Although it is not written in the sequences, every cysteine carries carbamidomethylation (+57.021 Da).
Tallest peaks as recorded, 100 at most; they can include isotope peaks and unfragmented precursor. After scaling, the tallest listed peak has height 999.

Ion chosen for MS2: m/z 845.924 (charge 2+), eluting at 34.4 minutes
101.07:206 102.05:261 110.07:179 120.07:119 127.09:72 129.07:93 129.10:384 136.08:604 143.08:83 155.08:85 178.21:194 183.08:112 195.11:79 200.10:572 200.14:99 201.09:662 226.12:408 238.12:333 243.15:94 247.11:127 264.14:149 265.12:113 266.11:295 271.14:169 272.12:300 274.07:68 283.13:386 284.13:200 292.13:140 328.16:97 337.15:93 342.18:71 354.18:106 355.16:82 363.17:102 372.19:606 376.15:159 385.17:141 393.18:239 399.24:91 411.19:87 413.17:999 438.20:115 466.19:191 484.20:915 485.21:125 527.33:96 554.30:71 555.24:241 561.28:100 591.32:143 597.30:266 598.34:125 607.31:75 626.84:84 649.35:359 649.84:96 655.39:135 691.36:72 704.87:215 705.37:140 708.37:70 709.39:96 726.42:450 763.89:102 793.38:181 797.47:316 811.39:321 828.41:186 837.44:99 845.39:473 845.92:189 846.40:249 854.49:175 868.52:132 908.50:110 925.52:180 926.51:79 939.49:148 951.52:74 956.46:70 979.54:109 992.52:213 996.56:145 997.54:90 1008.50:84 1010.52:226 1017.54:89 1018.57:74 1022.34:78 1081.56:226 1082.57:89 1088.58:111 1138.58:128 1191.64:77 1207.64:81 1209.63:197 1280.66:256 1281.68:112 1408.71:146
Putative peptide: (pyro)-QTAEAAKQKAAGAAQYT
Match confidence: 99%
PTMs: cyclisation to pyroglutamate on the N-terminus; Calculated monoisotopic mass: 1689.8322 Da; Matched intensity: 47%; Bonds covered: 14 of 16; Protein match: Predicted protein (LOC123440157, F2CRD9); Precursor neutral mass: 1689.833 Da; Residues whose order the peaks leave open: Q1-A3
Fragment ions:
mz,ion
413.17,b4
484.20,b5
136.08,immonium Y
200.10,internal AAG
283.13,y2
811.39,b8
272.12,internal AEA
266.11,b3-H2O
102.05,y1-H2O
1280.66,b14
555.24,b6
393.18,y3-H2O
1081.56,b11
1010.52,b10
704.87,b15^2+
992.52,b10-H2O
101.07,immonium Q
284.13,b3
1209.63,b13
466.19,b5-H2O
793.38,b8-H2O
271.14,internal AAQ
939.49,b9
1408.71,b15
385.17,a4
705.37,b15^2+ isotope
1138.58,b12
485.21,b5 isotope
120.07,y1
265.12,y2-H2O
363.17,internal AQY
561.28,b12-NH3^2+
328.16,internal GAAQ
1082.57,b11 isotope
411.19,y3
1008.50,y10
1207.64,y12

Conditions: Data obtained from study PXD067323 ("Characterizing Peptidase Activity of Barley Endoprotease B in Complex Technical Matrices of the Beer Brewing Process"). Species listed for the study: Hordeum vulgare subsp. vulgare and Komagataella phaffii. The study characterises the cleavage specificity of recombinant barley endoprotease B, secreted by Komagataella phaffii, in four brewing matrices (raw barley, malt, wort and beer). Matrix extracts were incubated in triplicate with the enzyme or with water as a reference. Released peptides were analysed by peptidomics to derive cleavage motifs and gluten peptide hydrolysis. A protease was not used on the sample before the peptides were measured. Fragmentation was carried out by HCD, with Orbitrap Fusion Lumos as the instrument.